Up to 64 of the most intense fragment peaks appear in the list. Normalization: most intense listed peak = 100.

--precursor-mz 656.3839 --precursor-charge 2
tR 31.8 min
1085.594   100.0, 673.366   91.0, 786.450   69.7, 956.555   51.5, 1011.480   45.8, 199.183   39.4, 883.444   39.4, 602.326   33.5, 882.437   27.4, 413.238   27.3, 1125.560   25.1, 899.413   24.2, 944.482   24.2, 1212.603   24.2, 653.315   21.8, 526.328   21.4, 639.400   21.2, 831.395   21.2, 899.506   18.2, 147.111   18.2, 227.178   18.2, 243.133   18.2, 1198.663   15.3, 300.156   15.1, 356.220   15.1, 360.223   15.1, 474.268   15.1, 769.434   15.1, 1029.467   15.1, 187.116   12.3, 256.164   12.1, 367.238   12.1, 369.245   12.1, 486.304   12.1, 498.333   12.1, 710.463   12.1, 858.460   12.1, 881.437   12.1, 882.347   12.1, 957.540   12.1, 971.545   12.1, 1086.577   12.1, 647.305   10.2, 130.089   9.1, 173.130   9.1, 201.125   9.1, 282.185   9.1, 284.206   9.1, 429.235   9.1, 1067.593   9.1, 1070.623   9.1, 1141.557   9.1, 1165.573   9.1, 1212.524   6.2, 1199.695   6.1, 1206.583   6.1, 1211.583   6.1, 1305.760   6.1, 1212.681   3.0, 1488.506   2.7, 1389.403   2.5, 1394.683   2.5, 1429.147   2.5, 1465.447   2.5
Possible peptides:
- ILEGLLAQNNVK (99%)
Modifications: none; Error: -1.9 ppm; Matched intensity: 51%; Cleavages seen: 10 of 11; Protein: Tripeptidyl-peptidase (CEY00_Acc03456, A0A2R6RSR7); Taxon: Actinidia chinensis; Order not shown by the fragments: N10-V11
Annotated peaks:
mz,ion
1085.594,y10
673.366,y6
786.450,y7
956.555,y9
199.183,a2
602.326,y5
413.238,b4
526.328,b5
639.400,b6
147.111,y1
227.178,b2
243.133,internal LE
1198.663,y11
300.156,internal LEG
356.220,b3
360.223,y3
474.268,y4
769.434,y7-NH3
1067.593,y10-H2O

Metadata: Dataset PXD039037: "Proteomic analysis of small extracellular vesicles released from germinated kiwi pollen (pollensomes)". Sample: Actinidia chinensis. Extracellular vesicles (pollensomes) were isolated from the medium of kiwi pollen germinated in vitro and profiled by proteomics. The aim was to characterise the vesicle proteome and its markers such as ALIX homolog. Sample details: material: extracellular vesicles from pollen; treatment: germinated pollen; medium: germination medium (10% sucrose, boric acid, calcium nitrate). The protease used was trypsin. The spectra were recorded on TripleTOF 6600.